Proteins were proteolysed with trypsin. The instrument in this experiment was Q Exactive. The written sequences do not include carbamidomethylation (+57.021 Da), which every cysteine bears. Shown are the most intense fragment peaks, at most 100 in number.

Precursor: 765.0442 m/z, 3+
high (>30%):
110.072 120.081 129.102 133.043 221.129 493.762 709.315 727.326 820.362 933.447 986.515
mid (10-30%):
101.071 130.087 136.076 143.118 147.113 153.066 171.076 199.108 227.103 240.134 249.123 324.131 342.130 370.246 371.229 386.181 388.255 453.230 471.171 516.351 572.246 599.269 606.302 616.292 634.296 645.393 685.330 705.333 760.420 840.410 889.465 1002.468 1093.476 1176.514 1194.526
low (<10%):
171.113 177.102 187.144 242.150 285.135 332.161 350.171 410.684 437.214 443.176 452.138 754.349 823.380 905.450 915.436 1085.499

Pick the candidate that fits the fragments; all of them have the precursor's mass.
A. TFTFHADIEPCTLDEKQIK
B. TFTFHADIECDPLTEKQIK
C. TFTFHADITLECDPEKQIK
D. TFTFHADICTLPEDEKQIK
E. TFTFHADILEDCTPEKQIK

D fits best.

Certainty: high
Marked peaks: 101.071 [imm(Q)], 110.072 [imm(H)], 120.081 [imm(F)], 129.102 [y1-H2O], 130.087 [y1-NH3], 133.043 [imm(C(cam))], 147.113 [y1], 199.108 [int PE-CO], 221.129 [a2], 227.103 [int PE], 242.150 [int QI], 249.123 [b2], 285.135 [int FH], 324.131 [int HAD], 332.161 [b3-H2O], 342.130 [int PED], 350.171 [b3], 370.246 [y3-H2O], 371.229 [y3-NH3], 386.181 [int TFH], 388.255 [y3], 410.684 [b7²⁺], 437.214 [int HADI], 471.171 [int PEDE], 493.762 [y8²⁺], 516.351 [y4], 599.269 [int PEDEK], 606.302 [a5], 616.292 [b5-H2O], 634.296 [b5], 645.393 [y5], 705.333 [b6], 727.326 [int PEDEKQ], 760.420 [y6], 820.362 [b7], 889.465 [y7], 905.450 [a8], 915.436 [b8-H2O], 933.447 [b8], 986.515 [y8], 1093.476 [b9], 1176.514 [b10-H2O], 1194.526 [b10]